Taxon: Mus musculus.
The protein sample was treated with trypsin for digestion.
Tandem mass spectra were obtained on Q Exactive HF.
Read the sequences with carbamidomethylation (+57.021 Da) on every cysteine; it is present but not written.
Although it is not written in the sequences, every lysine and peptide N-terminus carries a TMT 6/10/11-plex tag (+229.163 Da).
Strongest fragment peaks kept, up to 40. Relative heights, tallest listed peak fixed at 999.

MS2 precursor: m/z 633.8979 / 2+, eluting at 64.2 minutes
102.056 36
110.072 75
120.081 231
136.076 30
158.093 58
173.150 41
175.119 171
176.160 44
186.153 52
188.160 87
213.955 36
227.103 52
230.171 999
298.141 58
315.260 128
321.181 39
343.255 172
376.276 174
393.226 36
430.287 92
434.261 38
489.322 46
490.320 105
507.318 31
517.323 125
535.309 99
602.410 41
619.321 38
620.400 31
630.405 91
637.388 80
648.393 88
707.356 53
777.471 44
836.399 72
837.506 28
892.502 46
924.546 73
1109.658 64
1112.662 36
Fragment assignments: 120.081 -> imm. F, 230.171 -> intact tag, 315.260 -> a1, 343.255 -> b1, 376.276 -> y1, 430.287 -> b2, 489.322 -> a3, 490.320 -> y2, 517.323 -> b3, 602.410 -> a4, 630.405 -> b4, 637.388 -> y3, 777.471 -> b5, 837.506 -> y5, 924.546 -> y6
Assignment: LSSLFNK (confident)
Molecular formula: C53[13C]8H101N11[15N]2O15
Calculated monoisotopic mass: 1265.7749 Da
Precursor mass error: +5.0 ppm
Intensity explained: 63%
Bonds covered: 6 of 6
From protein: Protein phosphatase 1 regulatory subunit 12B (Ppp1r12b, Q8BG95)
Species: Mus musculus
Observed mass: 1265.781 Da
Stretches of unproven order: none
Another precursor seems to contribute: GFTIPEAFR (2+, m/z 633.86): 175.119 -> y1, 393.226 -> y3, 434.261 -> b2, 535.309 -> b3, 619.321 -> y5, 648.393 -> b4